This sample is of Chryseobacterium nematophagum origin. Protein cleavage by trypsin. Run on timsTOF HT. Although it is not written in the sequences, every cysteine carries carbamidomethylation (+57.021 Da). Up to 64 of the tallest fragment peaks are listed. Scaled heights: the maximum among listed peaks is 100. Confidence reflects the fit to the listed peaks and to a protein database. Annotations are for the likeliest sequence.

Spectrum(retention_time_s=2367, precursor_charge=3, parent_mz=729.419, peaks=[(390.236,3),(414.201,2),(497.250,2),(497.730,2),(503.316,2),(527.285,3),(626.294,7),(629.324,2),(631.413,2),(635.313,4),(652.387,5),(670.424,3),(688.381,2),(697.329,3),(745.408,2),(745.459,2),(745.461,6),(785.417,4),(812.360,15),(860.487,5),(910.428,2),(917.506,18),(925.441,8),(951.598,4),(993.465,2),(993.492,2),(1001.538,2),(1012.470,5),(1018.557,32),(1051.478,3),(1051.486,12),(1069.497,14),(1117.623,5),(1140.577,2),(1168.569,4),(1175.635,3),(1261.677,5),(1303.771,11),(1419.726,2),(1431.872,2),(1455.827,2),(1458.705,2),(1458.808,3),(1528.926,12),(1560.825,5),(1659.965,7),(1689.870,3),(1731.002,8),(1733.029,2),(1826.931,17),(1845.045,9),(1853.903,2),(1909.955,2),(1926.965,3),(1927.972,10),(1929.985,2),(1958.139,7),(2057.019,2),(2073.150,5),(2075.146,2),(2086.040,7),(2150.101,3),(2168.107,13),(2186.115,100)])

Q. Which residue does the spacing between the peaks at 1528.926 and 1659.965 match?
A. The gap comes to 131.039. The residue that fits is methionine (M), residue mass 131.040.

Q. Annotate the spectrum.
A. 527.29 (b5); 652.39 (y13++); 670.42 (y6); 951.60 (y9); 1303.77 (y13); 1431.87 (y14); 1528.93 (y15); 1659.97 (y16); 1731.00 (y17); 1845.05 (y18); 1958.14 (y19); 2073.15 (y20)

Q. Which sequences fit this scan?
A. IDLNAMPKPGPTPAINIAKPK, very strong

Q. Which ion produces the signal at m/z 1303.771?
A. At m/z 1303.771: y13, corresponding to the last 13 residues (PGPTPAINIAKPK), charge 1+.

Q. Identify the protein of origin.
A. Insulinase family protein (D1631_15240, A0A3M7TJA9), residues 23 to 43; number of other genes with the same peptide: 1.

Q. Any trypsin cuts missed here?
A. None.

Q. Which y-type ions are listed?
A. y6, y9, y13, y14, y15, y16, y17, y18, y19 and y20.